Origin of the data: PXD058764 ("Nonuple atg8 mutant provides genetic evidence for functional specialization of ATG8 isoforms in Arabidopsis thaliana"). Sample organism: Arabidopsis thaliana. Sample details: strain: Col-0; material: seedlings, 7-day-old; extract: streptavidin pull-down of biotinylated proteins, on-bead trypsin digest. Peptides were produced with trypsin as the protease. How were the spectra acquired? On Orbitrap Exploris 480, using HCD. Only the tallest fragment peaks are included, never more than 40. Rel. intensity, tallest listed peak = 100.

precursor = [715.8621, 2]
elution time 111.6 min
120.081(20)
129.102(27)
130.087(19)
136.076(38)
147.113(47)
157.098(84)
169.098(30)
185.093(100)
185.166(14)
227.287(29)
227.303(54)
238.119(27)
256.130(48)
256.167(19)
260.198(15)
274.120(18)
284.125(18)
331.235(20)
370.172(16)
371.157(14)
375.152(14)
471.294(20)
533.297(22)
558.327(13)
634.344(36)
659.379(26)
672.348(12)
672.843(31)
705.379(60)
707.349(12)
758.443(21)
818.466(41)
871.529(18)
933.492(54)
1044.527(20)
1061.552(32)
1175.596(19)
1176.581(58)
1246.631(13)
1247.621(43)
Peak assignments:
y1 147.113
y2 260.198
y3 331.235
y5 533.297
y6 634.344
y7 705.379
y8 818.466
y9 933.492
y10 1061.552
y11 1175.596
y12 1246.631
y13^2 672.348
b2 185.093
b3 256.130
b4 370.172
y1-H2O 129.102
y1-NH3 130.087
y10-NH3 1044.527
b3-H2O 238.119
a2 157.098
parent-NH3^2 707.349
internal PA 169.098
internal ATSD 375.152
Top candidate: SPANQDLATSDAIK
Estimated probability: 0.50
Alternative assignments: SPANQDIATSDAIK - 0.50
I/L variants: identical fragment masses.
Observed mass: 1429.710 Da